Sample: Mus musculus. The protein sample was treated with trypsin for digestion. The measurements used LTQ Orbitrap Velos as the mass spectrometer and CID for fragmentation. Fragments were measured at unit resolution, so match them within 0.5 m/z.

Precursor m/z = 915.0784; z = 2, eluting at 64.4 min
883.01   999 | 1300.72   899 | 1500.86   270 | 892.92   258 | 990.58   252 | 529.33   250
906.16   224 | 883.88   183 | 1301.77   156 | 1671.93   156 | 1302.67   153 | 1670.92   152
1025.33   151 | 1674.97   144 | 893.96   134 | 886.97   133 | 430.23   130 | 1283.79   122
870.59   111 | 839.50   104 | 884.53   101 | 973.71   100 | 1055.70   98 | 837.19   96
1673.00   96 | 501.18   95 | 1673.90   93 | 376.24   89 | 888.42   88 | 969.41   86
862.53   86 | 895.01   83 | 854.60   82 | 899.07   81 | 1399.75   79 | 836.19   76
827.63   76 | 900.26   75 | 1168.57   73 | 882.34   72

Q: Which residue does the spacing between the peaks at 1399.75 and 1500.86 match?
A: The residue matching the gap of 101.11 is threonine (T), residue mass 101.05.

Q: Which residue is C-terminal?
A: Lysine, K.

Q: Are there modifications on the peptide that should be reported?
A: Yes, it is modified: a TMT 6/10/11-plex tag on the N-terminus and a TMT 6/10/11-plex tag on K12.

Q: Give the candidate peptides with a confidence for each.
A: [TMT6plex]-VTVPNVPIRFTK[TMT6plex] (confidence 0.99)

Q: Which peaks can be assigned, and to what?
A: 376.24 [y1], 430.23 [b2], 501.18 [a3], 529.33 [b3], 839.50 [b6], 906.16 [precursor-H2O++], 990.58 [y6], 1283.79 [y9-NH3], 1300.72 [y9], 1301.77 [y9 iso1], 1399.75 [y10], 1500.86 [y11]